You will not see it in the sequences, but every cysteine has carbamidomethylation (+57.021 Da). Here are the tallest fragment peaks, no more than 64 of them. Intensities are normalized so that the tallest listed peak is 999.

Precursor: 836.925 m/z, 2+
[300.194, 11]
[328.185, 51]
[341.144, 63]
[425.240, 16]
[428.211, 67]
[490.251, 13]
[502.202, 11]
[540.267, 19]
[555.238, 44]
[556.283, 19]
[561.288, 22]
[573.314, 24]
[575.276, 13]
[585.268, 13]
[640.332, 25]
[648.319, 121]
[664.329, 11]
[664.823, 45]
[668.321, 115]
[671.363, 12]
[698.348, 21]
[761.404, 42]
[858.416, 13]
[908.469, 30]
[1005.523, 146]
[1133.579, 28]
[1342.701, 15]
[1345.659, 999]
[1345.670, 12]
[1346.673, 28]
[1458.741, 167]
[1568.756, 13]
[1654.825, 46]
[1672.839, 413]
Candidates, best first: {"VDIPDQPFISADVEK": "99%"}
Mods: none
Chemical formula: C75H117N17O26
Calculated monoisotopic mass: 1671.8356 Da
Matched intensity: 89%
Bonds covered: 10 of 14
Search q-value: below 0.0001
From protein: Multifunctional fusion protein (lpxC, B2UNL5)
Residues: 44-58
Residues the ladder does not order: V1-D2, D12-K15
Ion assignments:
| m/z | ion |
|---|---|
| 1345.659 | y12 |
| 1672.839 | precursor |
| 1458.741 | y13 |
| 1005.523 | y9 |
| 648.319 | y6 |
| 668.321 | b6 |
| 341.144 | internal PDQ |
| 328.185 | b3 |
| 664.823 | y12-NH3^2 |
| 761.404 | y7 |
| 908.469 | y8 |
| 1346.673 | y12 13C |
| 1133.579 | y10 |
| 640.332 | a6 |
| 561.288 | y5 |
| 698.348 | internal PDQPFI |
| 540.267 | b5 |
| 425.240 | b4 |
| 585.268 | internal PDQPF |
| 490.251 | y4 |
| 300.194 | a3 |
| 664.329 | y12-H2O^2 |

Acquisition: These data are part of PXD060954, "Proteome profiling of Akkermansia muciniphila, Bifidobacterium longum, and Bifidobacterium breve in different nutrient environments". The biological material was derived from Akkermansia muciniphila ATCC BAA-835. Conditions of this sample: strain: ATCC BAA-835; treatment: monoculture; medium: BHI base medium; material: cell pellet; time: 24 h. Protein digestion was performed with trypsin. The instrument in this experiment was timsTOF Pro.